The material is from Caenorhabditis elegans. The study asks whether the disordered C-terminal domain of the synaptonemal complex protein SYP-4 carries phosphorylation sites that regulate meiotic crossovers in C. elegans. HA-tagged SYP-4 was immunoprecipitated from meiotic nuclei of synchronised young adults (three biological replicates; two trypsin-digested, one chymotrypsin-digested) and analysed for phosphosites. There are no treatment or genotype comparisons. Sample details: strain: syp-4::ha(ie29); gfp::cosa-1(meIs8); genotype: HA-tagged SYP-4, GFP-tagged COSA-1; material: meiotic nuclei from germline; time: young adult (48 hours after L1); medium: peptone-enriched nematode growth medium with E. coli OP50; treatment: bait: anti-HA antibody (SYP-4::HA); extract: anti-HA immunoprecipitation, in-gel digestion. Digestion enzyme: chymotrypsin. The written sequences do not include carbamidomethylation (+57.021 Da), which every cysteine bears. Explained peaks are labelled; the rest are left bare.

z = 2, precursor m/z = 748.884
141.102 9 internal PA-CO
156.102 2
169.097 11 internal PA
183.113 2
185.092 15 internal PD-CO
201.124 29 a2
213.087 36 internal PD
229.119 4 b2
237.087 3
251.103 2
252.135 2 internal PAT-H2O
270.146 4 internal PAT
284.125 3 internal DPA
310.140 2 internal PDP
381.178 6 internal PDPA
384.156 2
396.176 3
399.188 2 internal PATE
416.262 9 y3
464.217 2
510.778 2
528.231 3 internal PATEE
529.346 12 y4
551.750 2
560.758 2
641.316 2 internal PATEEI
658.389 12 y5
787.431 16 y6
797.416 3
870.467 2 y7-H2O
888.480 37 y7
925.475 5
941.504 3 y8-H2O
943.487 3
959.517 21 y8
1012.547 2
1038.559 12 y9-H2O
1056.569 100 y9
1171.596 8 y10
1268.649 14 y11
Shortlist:
  DIPDPATEEIRQL - secure
Modified residues: none
Molecular formula: C64H105N17O24
Theoretical neutral mass: 1495.7518 Da
Matched intensity: 92%
Observed mass: 1495.753 Da
Residues the ladder does not order: D1-I2, R11-L13